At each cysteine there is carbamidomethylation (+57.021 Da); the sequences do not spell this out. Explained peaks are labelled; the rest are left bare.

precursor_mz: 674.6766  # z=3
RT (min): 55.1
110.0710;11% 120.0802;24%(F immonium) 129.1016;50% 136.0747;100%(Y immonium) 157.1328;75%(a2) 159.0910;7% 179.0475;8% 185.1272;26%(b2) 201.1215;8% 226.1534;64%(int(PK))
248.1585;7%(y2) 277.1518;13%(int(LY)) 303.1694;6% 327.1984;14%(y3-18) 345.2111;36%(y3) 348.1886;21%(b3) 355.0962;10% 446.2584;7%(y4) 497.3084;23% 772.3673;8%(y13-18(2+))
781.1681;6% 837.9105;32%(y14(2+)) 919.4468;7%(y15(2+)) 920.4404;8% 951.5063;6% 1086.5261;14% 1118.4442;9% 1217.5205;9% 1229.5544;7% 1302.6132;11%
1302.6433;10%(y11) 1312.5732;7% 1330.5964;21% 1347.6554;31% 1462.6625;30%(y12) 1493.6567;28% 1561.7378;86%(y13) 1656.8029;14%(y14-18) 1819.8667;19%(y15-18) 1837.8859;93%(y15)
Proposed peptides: {"ALYLVCGERGFFYTPKT": "almost certain"}
Error: -0.0 ppm

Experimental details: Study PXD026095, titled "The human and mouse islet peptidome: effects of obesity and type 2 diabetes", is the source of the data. The study covers Homo sapiens and Mus musculus. No digest: the peptides were measured without adding a protease. For these measurements the instrument was Q Exactive.